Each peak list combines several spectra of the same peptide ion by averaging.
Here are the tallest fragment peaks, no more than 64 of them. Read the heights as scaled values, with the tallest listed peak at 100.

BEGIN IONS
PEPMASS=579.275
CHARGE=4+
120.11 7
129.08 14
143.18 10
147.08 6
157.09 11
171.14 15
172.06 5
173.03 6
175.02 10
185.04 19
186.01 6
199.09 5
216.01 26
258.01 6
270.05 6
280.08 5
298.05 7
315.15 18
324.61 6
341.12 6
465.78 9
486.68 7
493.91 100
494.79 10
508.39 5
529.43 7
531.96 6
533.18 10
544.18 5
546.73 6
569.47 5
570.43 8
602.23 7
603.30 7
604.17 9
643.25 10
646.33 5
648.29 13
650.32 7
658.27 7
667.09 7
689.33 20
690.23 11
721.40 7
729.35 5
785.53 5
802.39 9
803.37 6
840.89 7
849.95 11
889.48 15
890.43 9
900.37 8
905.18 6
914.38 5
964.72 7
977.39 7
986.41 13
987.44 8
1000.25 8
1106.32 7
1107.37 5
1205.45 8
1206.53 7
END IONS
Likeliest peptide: TNVATQ[Deamidated]EGAHVVEDDVDETKR, probability 99%
Formula: C94H152N28O40
Explained intensity: 31%
Cleavages seen: 12 of 20
Residues the ladder does not order: T1-N2, A4-T5, H10-V11, V12-E13, D14-V16, E18-K20
Peak identities:
175.02: y1
533.18: y4
648.29: y5
324.61: y5(2+)
977.39: y8
1205.45: y10
603.30: y10(2+)
721.40: y12(2+)
785.53: y14(2+)
849.95: y15(2+)
914.38: y16(2+)
1000.25: y18(2+)
216.01: b2
315.15: b3
802.39: b8
157.09: y1-H2O
729.35: y6-H2O
840.89: y15-H2O(2+)
199.09: b2-NH3
298.05: b3-NH3
803.37: b8 iso1
1206.53: y10 iso1

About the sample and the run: The sample originates from Zea mays. The method of fragmentation was HCD. Fragments were measured at unit resolution, so match them within 0.5 m/z.